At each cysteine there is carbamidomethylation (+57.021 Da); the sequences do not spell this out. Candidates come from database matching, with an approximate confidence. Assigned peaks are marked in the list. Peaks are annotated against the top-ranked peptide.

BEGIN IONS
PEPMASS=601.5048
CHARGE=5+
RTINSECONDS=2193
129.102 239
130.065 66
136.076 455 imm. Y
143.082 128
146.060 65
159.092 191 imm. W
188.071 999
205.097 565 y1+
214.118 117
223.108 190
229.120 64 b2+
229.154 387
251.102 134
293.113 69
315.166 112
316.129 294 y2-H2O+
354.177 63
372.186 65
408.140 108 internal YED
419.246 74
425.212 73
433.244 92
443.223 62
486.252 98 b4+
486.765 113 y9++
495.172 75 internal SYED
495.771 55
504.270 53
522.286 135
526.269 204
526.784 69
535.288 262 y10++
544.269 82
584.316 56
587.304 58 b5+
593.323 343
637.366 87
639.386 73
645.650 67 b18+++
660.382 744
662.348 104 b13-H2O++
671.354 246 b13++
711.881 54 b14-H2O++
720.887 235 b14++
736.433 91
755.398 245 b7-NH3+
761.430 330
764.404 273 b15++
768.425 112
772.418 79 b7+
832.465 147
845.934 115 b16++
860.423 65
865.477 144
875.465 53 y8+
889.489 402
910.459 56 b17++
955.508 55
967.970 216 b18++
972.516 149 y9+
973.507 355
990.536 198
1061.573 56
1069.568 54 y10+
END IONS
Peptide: LDKETGKPKGDATVSYEDPPTAKAAVEW
Estimated confidence: probable
Also possible: none found
Mods: none
Chemical formula: C133H207N33O46
Theoretical neutral mass: 3002.4873 Da
Error: +0.1 ppm
Matched intensity: 38%
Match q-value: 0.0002
Source protein: RNA-binding protein EWS (EWSR1, Q01844)
Organism: Homo sapiens
Precursor neutral mass: 3002.488 Da
Apparently also in the isolation window: AAATGATPIAGRF, 2+, precursor 602.33. Ions: b2+ 143.082, b3+ 214.118, b4+ 315.166, b5+ 372.186, b6+ 443.223, b7+ 544.269, y6+ 660.382, y7+ 761.430, y8+ 832.465, y9+ 889.489, y10+ 990.536, y11+ 1061.573

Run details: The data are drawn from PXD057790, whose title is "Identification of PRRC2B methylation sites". The biological material was derived from Homo sapiens. The sample: strain: HEK 293T; extract: chymotrypsin digest. The protease used was chymotrypsin. The spectra come from Q Exactive, and fragmentation was by HCD.